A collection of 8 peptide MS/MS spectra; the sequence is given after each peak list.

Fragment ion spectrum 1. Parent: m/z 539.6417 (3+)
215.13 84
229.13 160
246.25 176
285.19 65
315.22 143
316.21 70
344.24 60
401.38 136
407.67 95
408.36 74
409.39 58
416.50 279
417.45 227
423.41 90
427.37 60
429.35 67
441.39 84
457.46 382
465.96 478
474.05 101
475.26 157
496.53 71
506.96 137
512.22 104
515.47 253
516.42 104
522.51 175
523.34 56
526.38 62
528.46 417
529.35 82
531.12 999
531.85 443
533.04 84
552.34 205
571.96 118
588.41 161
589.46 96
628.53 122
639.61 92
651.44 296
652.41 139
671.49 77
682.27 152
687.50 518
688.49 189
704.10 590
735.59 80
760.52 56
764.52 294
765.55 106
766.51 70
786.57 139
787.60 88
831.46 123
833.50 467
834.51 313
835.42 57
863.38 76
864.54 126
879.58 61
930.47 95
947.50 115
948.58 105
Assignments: y4+ (475.26), y5+ +L (588.41), y6+ +V (687.50), y7+ +V (786.57), y8++ +A (429.35), b6+ (760.52), b7+ +A (831.46), b7++ (416.50), b8+ +V (930.47), b8++ (465.96), b9++ +V (515.47), b10++ +L (571.96), b11++ +L (628.53), y6+ isotope (688.49), y7+ isotope (787.60)
Candidate sequences: {"IRFDNNAVVLLNTK": 0.99}
PTMs: none
Theoretical neutral mass: 1615.9046 Da
Precursor mass error: -0.8 ppm

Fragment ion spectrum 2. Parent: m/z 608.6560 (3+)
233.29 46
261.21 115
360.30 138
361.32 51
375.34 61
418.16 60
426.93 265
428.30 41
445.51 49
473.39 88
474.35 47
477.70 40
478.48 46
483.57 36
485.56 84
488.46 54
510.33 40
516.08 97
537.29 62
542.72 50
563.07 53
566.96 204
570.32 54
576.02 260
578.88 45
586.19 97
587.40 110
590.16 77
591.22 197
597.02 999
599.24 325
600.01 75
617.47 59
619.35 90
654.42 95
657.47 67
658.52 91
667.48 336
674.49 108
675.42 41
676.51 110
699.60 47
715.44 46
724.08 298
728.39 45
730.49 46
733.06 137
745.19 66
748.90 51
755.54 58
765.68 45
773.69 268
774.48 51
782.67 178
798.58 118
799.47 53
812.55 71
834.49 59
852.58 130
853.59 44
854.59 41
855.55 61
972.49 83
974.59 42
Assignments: y6+ (654.42), y7+ +T (755.54), y8+ +P (852.58), y8++ (426.93), y11++ +PSN (576.02), y12++ +S (619.35), y13++ +N (676.51), y14++ +I (733.06), y15++ +V (782.67), b2+ +LF (261.21), b3+ +V (360.30), b4+ +I (473.39), b5+ +N (587.40), b6+ +S (674.49), b9+ +PSN (972.49), b11++ +PT (586.19), y8-H2O+ (834.49), y11-H2O++ (566.96), y13-H2O++ (667.48), y14-H2O++ (724.08), y15-H2O++ (773.69), a2+ (233.29), b6+ isotope (675.42), y8+ isotope (853.59)
Candidate sequences: {"LFVINSPSNPTGTVYSK": 0.99}
PTMs: none
Theoretical neutral mass: 1822.9465 Da
Precursor mass error: -0.2 ppm

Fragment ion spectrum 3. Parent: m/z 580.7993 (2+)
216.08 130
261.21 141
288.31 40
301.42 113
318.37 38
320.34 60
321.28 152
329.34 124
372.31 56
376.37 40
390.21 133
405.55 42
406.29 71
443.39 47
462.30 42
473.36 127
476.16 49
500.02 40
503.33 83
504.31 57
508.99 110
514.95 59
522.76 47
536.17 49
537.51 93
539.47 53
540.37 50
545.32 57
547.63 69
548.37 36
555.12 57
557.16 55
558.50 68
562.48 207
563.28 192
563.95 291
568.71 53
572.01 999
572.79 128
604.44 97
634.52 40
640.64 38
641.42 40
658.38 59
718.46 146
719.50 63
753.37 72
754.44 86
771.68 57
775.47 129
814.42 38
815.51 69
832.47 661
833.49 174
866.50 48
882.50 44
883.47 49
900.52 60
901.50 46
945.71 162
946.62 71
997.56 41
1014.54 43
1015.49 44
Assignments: y2+ +NK (261.21), y3+ +E (390.21), y4+ +L (503.33), y5+ +T (604.44), y6+ +N (718.46), y7+ +N (832.47), y8+ +I (945.71), y8++ (473.36), y9++ +A (508.99), y10++ +G (537.51), b3+ +SGA (216.08), b4+ +I (329.34), b5+ +N (443.39), b7+ +NT (658.38), b9+ +LE (900.52), b10+ +N (1014.54), y3-H2O+ (372.31), y7-H2O+ (814.42), y7-NH3+ (815.51), b7-NH3+ (641.42), b8-H2O+ (753.37), b8-NH3+ (754.44), b9-H2O+ (882.50), b9-NH3+ (883.47), b10-NH3+ (997.56), precursor-H2O++ (572.01), y6+ isotope (719.50), y7+ isotope (833.49), y8+ isotope (946.62)
Candidate sequences: {"SGAINNTLENK": 0.99}
PTMs: none
Theoretical neutral mass: 1159.5833 Da
Precursor mass error: +0.6 ppm

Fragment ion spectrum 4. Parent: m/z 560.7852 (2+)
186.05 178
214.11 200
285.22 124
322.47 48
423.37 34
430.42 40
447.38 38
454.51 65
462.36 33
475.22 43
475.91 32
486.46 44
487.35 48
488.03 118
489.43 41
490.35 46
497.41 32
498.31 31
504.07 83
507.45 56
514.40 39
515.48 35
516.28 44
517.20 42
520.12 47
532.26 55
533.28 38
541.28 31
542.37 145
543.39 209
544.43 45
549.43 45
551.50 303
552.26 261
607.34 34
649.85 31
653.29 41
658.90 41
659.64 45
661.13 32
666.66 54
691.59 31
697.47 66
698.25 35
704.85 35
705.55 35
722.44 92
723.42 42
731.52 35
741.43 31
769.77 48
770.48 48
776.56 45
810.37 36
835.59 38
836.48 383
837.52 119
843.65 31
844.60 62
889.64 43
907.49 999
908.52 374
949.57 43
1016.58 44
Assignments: y3+ +EFK (423.37), y7+ (836.48), y8+ +A (907.49), y9++ +V (504.07), b2+ +NV (214.11), b3+ +A (285.22), b8-NH3+ (810.37), a2+ (186.05), precursor-H2O++ (551.50), y7+ isotope (837.52), y8+ isotope (908.52)
Candidate sequences: {"NVAGNLEEFK": 0.98}
PTMs: none
Theoretical neutral mass: 1119.5560 Da
Precursor mass error: -0.2 ppm

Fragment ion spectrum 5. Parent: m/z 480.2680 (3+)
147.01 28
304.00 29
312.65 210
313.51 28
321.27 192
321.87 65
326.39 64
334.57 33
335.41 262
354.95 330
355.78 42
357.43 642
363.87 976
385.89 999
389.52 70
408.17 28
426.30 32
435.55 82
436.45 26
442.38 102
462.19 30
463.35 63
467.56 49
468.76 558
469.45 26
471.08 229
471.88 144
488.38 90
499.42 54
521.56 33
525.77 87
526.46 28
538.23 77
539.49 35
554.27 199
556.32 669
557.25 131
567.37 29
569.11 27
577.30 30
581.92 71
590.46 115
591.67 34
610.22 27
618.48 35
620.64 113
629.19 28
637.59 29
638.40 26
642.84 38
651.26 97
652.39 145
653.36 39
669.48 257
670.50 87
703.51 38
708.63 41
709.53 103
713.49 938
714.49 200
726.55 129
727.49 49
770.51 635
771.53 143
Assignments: y4+ (488.38), y6+ +PQ (713.49), y6++ (357.43), y7+ +G (770.51), y7++ (385.89), y9++ +NI (499.42), y11++ +LE (620.64), b5+ (556.32), b6+ +I (669.48), b6++ (335.41), b7+ +G (726.55), b7++ (363.87), b10++ +PQV (525.77), b11++ +E (590.46), b6-NH3+ (652.39), b7-H2O++ (354.95), b4+ or y8++ (442.38), b5+ isotope (557.25), b6-NH3+ isotope (653.36), b6+ isotope (670.50), y6+ isotope (714.49), b7+ isotope (727.49), y7+ isotope (771.53)
Candidate sequences: {"QALENIGPQVEIK": 0.99}
PTMs: none
Theoretical neutral mass: 1437.7827 Da
Precursor mass error: -0.4 ppm

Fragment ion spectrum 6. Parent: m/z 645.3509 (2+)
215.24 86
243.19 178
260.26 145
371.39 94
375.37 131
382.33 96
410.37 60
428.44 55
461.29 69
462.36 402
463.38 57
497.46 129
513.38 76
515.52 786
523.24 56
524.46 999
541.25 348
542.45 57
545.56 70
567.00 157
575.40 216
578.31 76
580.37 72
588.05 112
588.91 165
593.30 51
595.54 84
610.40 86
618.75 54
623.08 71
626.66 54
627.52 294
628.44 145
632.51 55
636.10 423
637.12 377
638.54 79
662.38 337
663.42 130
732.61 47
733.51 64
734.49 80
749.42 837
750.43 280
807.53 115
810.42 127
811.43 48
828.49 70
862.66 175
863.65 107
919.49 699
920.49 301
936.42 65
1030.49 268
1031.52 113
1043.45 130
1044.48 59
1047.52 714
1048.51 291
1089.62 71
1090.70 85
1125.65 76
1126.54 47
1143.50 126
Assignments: y2+ +LK (260.26), y3+ +D (375.37), y4+ +S (462.36), y5+ +I (575.40), y6+ +S (662.38), y7+ +S (749.42), y8+ +L (862.66), y9+ +G (919.49), y10+ +Q (1047.52), y11++ +E (588.91), b2+ +IE (243.19), b3+ +Q (371.39), b4+ +G (428.44), b5+ +L (541.25), b8+ +SSI (828.49), b10+ +SD (1030.49), b11+ +L (1143.50), b4-H2O+ (410.37), b5-H2O+ (523.24), b6-H2O+ (610.40), b8-H2O+ (810.42), b11-H2O+ (1125.65), a2+ (215.24), a5+ (513.38), y10++ or b5-NH3+ (524.46), precursor-H2O++ (636.10), y4+ isotope (463.38), b5+ isotope (542.45), y6+ isotope (663.42), y7+ isotope (750.43), y8+ isotope (863.65), y9+ isotope (920.49), b10+ isotope (1031.52), y10+ isotope (1048.51)
Candidate sequences: {"IEQGLSSISDLK": 0.99}
PTMs: none
Theoretical neutral mass: 1288.6874 Da
Precursor mass error: -0.2 ppm

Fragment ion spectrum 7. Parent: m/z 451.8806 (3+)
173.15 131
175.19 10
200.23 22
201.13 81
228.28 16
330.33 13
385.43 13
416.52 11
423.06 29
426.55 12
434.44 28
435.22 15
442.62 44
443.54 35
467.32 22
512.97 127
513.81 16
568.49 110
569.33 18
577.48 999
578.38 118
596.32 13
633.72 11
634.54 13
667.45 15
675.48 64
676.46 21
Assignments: y3+ +YER (467.32), y8++ (512.97), y9++ +E (577.48), y10+++ +L (423.06), b2+ +SL (201.13), y9-H2O++ (568.49), a2+ (173.15)
Candidate sequences: {"SLEDNKAEYER": 0.99}
PTMs: none
Theoretical neutral mass: 1352.6208 Da
Precursor mass error: -0.6 ppm

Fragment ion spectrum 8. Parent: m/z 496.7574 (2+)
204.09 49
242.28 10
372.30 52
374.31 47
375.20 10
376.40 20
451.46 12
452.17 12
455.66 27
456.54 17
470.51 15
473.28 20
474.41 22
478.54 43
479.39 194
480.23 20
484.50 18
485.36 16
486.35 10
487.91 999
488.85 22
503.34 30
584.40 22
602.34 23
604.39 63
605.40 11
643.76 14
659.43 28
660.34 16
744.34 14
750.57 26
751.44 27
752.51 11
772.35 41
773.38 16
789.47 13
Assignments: y2+ +GK (204.09), y4+ +GI (374.31), y5+ +E (503.34), y6+ +T (604.39), y7+ +M[Oxidation] (751.44), b7+ (789.47), b3-NH3+ (372.30), b5-NH3+ (602.34), b6-NH3+ (659.43), b7-NH3+ (772.35), precursor-H2O++ (487.91), y4+ isotope (375.20), y6+ isotope (605.40), b6-NH3+ isotope (660.34), y7+ isotope (752.51), b7-NH3+ isotope (773.38)
Candidate sequences: {"QLM[Oxidation]TEGIGK": 0.99}
PTMs: oxidation on M3
Theoretical neutral mass: 991.5008 Da
Precursor mass error: -0.6 ppm

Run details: The study's record names Bathymodiolus thermophilus and Bathymodiolus azoricus. Proteins were digested with trypsin. Fragment tolerance: 0.5 m/z.